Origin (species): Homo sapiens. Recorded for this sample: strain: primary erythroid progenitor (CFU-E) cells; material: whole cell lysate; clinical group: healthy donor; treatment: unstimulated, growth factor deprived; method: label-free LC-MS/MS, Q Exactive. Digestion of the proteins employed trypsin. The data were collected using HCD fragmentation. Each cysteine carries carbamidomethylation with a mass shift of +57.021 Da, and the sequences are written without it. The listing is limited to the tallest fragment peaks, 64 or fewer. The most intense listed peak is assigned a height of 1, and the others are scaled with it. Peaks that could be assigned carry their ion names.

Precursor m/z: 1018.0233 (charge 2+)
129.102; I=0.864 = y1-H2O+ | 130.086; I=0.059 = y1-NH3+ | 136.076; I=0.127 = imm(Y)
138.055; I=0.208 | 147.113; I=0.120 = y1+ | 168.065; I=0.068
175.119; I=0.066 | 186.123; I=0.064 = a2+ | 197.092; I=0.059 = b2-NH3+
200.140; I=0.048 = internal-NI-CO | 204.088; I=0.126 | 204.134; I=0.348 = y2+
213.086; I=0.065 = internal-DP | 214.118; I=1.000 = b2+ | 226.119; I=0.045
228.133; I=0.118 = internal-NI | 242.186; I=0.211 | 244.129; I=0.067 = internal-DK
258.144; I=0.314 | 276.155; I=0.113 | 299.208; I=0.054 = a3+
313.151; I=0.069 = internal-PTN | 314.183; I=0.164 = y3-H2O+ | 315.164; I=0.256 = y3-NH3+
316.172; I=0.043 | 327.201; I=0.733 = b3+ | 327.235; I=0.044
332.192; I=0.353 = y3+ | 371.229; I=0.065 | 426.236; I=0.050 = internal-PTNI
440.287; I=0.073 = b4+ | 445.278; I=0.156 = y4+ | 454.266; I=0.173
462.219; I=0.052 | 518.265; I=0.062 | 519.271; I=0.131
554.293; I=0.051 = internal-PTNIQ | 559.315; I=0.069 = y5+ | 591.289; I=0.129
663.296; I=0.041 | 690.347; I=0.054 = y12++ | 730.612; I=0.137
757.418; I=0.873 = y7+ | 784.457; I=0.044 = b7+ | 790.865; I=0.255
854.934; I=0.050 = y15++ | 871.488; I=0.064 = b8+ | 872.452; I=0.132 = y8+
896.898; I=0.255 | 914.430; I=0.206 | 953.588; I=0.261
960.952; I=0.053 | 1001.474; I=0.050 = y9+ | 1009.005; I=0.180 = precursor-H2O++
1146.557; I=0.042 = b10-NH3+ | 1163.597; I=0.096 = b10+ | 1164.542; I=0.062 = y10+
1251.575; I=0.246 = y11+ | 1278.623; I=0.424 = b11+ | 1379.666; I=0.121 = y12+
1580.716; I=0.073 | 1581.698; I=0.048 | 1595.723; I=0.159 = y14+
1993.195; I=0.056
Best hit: VNILTDKSYEDPTNIQGK, very high, 99%
Error: +2.5 ppm
Share of listed intensity explained: 70%
Backbone bonds with an ion: 14 of 17
Organism: Homo sapiens
Measured neutral mass: 2034.032 Da
Order not shown by the fragments: V1-N2, T5-D6, P12-T13